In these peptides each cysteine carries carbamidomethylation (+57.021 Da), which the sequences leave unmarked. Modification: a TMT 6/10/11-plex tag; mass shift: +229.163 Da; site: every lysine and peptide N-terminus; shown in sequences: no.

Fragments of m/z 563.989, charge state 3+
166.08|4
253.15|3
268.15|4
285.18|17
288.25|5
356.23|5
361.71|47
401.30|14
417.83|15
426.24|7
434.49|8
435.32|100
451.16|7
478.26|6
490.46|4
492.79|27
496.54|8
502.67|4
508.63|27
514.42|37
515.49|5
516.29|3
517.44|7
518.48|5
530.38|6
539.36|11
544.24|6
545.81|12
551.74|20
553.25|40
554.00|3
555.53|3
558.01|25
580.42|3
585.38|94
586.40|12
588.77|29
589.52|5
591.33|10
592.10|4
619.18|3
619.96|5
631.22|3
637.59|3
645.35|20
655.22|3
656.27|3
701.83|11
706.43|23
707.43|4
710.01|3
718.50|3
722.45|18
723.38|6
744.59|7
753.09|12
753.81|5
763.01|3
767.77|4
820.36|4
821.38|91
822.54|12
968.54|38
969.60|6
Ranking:
1) TFLDDFHALLLR [99%]
Modified residues: only the fixed ones
Chemical formula: C77[13C]4H125N18[15N]O20
Calculated mass: 1688.9453 Da
Bonds covered: 9 of 11
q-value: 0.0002
Protein's organism: Paratrimastix pyriformis
Residues the ladder does not order: T1-F2, L11-R12
Annotation:
166.08|4 none
253.15|3 none
268.15|4 none
285.18|17 none
288.25|5 y2
356.23|5 none
361.71|47 y6++
401.30|14 y3
417.83|15 none
426.24|7 none
434.49|8 none
435.32|100 y7++
451.16|7 none
478.26|6 b2
490.46|4 none
492.79|27 y8++
496.54|8 none
502.67|4 none
508.63|27 none
514.42|37 y4
515.49|5 y4 isotope
516.29|3 none
517.44|7 none
518.48|5 none
530.38|6 none
539.36|11 none
544.24|6 none
545.81|12 none
551.74|20 none
553.25|40 b7++
554.00|3 none
555.53|3 none
558.01|25 p-H2O+++
580.42|3 none
585.38|94 y5
586.40|12 y5 isotope
588.77|29 b8++
589.52|5 none
591.33|10 b3
592.10|4 none
619.18|3 none
619.96|5 none
631.22|3 none
637.59|3 none
645.35|20 b9++
655.22|3 none
656.27|3 none
701.83|11 b10++
706.43|23 b4
707.43|4 b4 isotope
710.01|3 none
718.50|3 none
722.45|18 y6
723.38|6 y6 isotope
744.59|7 none
753.09|12 none
753.81|5 none
763.01|3 none
767.77|4 none
820.36|4 none
821.38|91 b5
822.54|12 b5 isotope
968.54|38 b6
969.60|6 b6 isotope

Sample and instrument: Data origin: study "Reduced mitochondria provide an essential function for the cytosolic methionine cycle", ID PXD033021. The sample is from Paratrimastix pyriformis. Sample details: material: cells; tmt channels: differential centrifugation subcellular fractions (LOPIT). The digesting enzyme was trypsin. Fragmentation: CID; instrument: Orbitrap Fusion. Fragment masses are of low resolution, good to about 0.5 m/z.